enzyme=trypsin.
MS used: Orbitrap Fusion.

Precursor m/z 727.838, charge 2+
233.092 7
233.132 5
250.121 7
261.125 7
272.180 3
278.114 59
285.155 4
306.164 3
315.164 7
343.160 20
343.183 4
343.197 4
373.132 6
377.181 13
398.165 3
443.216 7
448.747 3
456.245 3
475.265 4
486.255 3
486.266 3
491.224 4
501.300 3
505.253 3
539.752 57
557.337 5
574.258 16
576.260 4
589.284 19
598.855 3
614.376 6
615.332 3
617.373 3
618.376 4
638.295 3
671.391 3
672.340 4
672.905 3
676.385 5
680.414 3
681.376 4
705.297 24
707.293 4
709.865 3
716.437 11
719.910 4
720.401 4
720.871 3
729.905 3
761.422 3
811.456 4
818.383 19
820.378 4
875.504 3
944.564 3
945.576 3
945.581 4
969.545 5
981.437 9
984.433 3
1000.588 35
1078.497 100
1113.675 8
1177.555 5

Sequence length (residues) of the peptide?
Number of residues: 11.

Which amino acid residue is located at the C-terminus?
It is arginine (R).

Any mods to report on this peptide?
No, none to report.

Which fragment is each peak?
{"y2+": 306.164, "y3+": 443.216, "y4+": 574.258, "y5+": 705.297, "y6+": 818.383, "y7+": 981.437, "y7++": 491.224, "y8+": 1078.497, "y8++": 539.752, "y9+": 1177.555, "y9++": 589.284, "b2+": 278.114, "b3+": 377.181, "a2+": 250.121, "int(PY)": 261.125}

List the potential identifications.
YNVPYIMMHMR - 99%